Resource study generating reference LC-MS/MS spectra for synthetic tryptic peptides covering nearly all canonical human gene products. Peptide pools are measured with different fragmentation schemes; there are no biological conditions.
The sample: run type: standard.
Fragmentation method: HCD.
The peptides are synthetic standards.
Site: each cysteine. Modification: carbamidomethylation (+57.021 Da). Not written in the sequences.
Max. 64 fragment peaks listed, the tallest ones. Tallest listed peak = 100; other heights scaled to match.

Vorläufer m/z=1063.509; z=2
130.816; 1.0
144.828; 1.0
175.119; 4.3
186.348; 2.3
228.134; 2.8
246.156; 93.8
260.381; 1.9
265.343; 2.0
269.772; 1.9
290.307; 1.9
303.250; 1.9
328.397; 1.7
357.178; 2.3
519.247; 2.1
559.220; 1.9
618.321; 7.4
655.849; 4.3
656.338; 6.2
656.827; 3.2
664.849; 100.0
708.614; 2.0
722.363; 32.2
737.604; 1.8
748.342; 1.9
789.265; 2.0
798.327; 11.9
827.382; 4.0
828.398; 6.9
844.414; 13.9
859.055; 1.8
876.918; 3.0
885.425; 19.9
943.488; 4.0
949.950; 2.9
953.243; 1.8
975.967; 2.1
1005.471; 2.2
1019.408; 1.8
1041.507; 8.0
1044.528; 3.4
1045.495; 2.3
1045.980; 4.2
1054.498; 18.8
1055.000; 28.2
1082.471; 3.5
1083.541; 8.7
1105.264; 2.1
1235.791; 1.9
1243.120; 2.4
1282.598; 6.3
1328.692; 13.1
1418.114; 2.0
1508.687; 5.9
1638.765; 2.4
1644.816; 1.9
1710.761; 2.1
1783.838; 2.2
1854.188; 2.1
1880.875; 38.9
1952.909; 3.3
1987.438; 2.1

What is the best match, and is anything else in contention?
VQENPDDQRTVPEVTGDAR
Certainty: secure
Other possibilities: nothing close

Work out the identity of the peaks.
175.119 = y1, 228.134 = b2, 246.156 = y2, 357.178 = b3, 519.247 = y5, 618.321 = y6, 655.849 = y12-18^2, 656.338 = y12-17^2, 664.849 = y12^2, 722.363 = y13^2, 798.327 = b7, 827.382 = y8-17, 828.398 = y15^2, 844.414 = y8, 876.918 = y16-17^2, 885.425 = y16^2, 943.488 = y9, 949.950 = y17^2, 1005.471 = y18-17^2, 1044.528 = y10, 1054.498 = p-18^2, 1055.000 = p-17^2, 1082.471 = b9, 1282.598 = b11, 1328.692 = y12, 1508.687 = b13, 1638.765 = y15-17, 1880.875 = b17